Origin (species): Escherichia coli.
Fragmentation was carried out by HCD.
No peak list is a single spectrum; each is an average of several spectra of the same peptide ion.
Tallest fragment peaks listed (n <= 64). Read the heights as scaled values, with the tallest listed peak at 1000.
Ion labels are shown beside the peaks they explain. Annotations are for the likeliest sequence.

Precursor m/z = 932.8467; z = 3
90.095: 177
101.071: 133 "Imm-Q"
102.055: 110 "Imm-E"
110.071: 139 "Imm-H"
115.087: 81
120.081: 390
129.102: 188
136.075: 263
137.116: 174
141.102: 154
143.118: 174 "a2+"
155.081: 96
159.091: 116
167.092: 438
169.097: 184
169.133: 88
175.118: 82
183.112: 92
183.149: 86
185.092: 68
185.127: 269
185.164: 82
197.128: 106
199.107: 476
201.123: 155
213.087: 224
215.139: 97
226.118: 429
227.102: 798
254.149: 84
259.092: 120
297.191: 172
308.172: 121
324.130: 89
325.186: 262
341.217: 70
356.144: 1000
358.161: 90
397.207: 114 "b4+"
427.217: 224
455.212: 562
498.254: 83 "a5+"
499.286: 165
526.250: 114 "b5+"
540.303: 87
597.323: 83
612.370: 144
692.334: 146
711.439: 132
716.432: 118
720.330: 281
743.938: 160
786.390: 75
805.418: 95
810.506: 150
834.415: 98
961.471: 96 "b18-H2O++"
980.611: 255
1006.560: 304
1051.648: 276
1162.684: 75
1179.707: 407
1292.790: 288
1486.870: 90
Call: GLPEEVIPDLAEH(+57.02)LQAGIVVLGTVGR(+57.02) - 0.45; else ALQKLQQIEEETGLTIEQVKDINR - 0.15; else GLPEEVIPDLAE(+57.02)HLQAGIVVLGTVGR(+57.02) - 0.05; else GLPEEVIPD(+57.02)LAEHLQAGIVVLGTVGR(+57.02) - 0.05